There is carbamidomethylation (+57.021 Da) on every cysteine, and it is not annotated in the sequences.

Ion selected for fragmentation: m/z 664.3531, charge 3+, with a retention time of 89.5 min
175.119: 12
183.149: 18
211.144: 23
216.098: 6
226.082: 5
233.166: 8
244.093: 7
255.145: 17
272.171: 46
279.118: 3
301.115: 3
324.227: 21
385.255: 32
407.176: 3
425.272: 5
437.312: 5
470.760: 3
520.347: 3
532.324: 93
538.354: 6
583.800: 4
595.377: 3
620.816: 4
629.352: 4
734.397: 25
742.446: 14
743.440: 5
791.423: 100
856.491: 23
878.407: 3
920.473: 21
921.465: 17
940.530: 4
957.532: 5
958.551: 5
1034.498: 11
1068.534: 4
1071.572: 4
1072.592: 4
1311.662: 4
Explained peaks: 175.119 (y1) | 272.171 (y2) | 385.255 (y3) | 532.324 (y4) | 734.397 (y6) | 791.423 (y7) | 920.473 (y8) | 1034.498 (y9) | 211.144 (b2) | 324.227 (b3) | 437.312 (b4) | 538.354 (b5) | 595.377 (b6) | 742.446 (b7) | 856.491 (b8) | 957.532 (b9) | 1071.572 (b10) | 255.145 (y2-NH3) | 520.347 (b5-H2O) | 940.530 (b9-NH3) | 1311.662 (b13-NH3) | 183.149 (a2) | 216.098 (internal NT) | 226.082 (internal NE-H2O) | 244.093 (internal NE) | 279.118 (internal MF) | 301.115 (internal NEG) | 407.176 (internal GAMF)
Candidates:
1) IPILTGFNTNEGAMFIPR: very strong
Chemical formula: C91H143N23O25S; Explained intensity: 89%; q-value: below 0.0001; Protein's organism: Sordaria macrospora; Residues the ladder does not order: I1-P2, A13-M14

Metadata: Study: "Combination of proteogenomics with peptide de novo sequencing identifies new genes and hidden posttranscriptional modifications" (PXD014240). Derived from Sordaria macrospora. Experimental condition: strain: R19027 (wild type); genotype: wild type; genome: PRJNA391581; material: mycelium; time: 7 days; medium: BMM liquid medium; method: trypsin digestion, pH 8. Cleavage enzyme: trypsin.